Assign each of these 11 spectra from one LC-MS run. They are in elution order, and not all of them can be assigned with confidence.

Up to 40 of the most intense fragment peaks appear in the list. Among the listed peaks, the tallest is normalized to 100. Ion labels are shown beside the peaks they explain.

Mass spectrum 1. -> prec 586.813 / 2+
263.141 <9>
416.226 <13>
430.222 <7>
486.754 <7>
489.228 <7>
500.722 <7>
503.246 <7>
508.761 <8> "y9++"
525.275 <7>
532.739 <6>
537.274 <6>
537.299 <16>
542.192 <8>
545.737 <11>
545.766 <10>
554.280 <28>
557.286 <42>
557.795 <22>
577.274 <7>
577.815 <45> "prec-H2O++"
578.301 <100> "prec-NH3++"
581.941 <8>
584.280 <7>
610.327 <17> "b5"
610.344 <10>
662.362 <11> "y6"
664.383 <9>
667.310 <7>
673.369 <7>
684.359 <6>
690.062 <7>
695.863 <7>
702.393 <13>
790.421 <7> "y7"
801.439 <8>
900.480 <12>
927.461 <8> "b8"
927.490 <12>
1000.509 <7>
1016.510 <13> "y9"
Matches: {"RPQ(deam)QVPGYAR": "toss-up, 60%", "RPQQ(deam)VPGYAR": "long shot, 5%"}

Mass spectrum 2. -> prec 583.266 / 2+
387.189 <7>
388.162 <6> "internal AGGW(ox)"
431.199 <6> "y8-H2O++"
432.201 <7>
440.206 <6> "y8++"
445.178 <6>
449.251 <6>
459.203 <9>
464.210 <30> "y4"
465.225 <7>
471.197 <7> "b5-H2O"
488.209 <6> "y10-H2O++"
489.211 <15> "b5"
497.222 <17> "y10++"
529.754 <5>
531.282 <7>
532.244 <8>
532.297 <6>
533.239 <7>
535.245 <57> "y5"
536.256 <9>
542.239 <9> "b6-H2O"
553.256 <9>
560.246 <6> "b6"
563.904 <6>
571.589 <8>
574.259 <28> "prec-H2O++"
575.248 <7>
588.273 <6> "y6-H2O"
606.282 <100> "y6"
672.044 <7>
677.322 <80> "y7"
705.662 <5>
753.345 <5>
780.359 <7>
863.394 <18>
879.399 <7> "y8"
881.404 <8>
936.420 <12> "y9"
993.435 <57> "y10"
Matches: {"TAGGW(ox)AAASDSR": "likely, 70%"}

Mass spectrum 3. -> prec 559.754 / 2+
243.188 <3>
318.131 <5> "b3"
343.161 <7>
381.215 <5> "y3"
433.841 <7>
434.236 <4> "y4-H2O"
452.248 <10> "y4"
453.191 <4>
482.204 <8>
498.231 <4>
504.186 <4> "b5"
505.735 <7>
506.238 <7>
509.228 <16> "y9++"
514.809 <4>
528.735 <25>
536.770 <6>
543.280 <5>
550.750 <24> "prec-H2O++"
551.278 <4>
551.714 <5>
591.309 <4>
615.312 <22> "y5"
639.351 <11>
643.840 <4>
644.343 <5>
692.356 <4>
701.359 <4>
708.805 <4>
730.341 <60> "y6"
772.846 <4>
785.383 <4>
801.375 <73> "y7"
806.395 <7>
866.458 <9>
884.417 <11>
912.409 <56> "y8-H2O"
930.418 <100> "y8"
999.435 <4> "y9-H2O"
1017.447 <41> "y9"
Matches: {"TST(fo)ADYASFK": "very likely, 85%"}
Matched intensity: 72%; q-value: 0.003; Protein's organism: Bos taurus

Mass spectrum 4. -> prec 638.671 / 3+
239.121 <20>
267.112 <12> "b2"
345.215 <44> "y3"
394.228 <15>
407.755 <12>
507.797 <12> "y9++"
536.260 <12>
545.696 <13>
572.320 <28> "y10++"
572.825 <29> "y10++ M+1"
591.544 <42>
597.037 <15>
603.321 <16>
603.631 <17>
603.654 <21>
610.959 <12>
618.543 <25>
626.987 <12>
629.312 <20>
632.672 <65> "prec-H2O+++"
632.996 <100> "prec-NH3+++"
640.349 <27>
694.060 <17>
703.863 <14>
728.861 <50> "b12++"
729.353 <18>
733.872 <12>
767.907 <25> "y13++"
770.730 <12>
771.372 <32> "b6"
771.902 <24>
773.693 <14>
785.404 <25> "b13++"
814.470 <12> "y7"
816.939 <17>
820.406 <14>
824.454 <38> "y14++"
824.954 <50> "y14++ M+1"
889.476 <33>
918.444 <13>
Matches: {"HQ(deam)LYIDETVKNNIPTK": "likely, 65%"}

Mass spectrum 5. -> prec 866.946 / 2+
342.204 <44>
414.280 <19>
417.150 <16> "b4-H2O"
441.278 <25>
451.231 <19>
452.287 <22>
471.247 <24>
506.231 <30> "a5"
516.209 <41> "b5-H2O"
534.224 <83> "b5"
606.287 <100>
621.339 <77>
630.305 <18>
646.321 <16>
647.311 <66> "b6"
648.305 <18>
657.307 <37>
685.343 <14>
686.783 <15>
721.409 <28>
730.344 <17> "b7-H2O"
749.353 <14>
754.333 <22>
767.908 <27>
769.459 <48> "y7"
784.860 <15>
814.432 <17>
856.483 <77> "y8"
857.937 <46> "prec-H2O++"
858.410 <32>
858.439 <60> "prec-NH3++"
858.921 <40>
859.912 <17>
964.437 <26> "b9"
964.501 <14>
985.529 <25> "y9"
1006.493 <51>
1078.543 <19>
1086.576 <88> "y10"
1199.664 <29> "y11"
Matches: {"EASM(ox)VITESPAALQ(deam)LR": "likely, 80%"}

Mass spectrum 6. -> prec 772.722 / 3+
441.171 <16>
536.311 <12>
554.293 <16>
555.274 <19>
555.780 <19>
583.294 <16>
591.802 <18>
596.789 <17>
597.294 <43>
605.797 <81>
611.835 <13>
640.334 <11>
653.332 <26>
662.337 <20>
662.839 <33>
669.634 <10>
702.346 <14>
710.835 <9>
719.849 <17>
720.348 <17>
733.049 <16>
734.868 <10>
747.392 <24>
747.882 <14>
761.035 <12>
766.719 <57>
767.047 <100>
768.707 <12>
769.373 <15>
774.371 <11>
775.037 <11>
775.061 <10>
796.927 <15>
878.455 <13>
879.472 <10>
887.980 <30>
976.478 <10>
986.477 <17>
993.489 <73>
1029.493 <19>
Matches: no confident match

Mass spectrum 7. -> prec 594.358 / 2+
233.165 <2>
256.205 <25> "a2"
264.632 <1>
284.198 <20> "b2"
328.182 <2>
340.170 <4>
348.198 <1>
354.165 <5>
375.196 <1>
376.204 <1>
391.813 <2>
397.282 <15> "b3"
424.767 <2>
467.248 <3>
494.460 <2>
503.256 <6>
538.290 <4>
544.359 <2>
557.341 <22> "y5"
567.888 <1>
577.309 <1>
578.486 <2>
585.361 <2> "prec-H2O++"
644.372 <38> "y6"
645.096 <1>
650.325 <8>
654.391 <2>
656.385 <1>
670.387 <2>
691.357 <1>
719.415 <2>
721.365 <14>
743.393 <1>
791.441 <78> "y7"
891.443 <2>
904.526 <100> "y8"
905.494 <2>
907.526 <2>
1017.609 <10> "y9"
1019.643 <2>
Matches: {"(cam)-LLLFSPSVVR": "likely, 80%"}

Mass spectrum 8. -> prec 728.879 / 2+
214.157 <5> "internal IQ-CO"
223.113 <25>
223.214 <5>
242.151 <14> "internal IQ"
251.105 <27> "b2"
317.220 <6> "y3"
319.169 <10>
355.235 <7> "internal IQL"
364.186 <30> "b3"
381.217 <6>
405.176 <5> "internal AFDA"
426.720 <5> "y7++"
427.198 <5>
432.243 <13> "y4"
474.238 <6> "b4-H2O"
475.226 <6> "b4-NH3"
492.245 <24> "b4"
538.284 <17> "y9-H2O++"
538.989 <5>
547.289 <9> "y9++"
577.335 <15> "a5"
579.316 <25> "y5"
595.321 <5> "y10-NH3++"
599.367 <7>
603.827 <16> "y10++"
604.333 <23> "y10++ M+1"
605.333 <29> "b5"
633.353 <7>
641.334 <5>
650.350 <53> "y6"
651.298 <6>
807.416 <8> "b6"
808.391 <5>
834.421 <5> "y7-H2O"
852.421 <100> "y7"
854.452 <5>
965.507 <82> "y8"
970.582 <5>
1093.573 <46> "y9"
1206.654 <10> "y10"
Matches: {"SYIQLW(ox)AFDAVK": "very likely, 90%"}
Matched intensity: 86%; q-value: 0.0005

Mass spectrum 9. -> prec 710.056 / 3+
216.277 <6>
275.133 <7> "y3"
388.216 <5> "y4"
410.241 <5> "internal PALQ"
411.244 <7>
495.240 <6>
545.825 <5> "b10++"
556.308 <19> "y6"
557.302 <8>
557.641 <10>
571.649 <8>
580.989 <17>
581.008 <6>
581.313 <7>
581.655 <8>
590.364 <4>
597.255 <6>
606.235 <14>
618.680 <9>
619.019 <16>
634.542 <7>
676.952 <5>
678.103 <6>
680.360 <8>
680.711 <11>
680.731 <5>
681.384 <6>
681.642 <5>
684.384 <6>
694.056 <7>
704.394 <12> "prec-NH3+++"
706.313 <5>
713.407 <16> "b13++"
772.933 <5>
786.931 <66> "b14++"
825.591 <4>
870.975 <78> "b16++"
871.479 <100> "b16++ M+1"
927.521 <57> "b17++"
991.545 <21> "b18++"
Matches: {"IGYPKPALLHSTFFPALQGA": "very likely, 90%"}
Matched intensity: 65%; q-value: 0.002; Protein's organism: Bos taurus; Peptide ends: one end was not made by the enzyme

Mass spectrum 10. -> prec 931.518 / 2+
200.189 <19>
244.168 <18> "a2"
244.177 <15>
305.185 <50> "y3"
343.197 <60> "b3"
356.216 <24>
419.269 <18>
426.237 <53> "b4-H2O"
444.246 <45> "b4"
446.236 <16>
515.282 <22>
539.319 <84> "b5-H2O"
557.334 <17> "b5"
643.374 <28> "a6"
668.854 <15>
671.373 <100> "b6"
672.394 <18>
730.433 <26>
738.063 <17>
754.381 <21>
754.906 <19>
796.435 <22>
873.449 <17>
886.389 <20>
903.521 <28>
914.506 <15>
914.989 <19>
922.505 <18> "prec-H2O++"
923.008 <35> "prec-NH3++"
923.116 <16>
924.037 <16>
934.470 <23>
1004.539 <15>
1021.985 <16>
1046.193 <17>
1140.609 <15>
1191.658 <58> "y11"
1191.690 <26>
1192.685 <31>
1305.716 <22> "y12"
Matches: {"(cam)-TLATLNPESSLFIIASK": "toss-up, 40%"}

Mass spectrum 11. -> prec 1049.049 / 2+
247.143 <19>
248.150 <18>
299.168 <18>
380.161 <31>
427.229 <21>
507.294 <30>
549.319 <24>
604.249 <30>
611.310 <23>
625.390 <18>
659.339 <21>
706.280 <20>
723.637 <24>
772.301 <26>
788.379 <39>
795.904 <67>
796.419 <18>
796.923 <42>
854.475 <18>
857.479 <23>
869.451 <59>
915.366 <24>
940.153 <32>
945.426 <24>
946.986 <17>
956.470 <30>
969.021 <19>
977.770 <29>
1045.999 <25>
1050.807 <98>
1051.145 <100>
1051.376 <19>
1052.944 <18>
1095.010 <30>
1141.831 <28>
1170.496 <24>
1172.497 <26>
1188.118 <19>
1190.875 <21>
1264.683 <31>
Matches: no confident match

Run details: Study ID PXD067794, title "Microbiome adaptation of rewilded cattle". This sample is of Bos taurus origin. Sample details: material: feces; setting: rewilded free-ranging herd, forest and coastal foraging; extract: microbial cell protein, in-gel tryptic digest. Digestion: trypsin. Acquisition instrument: timsTOF Pro.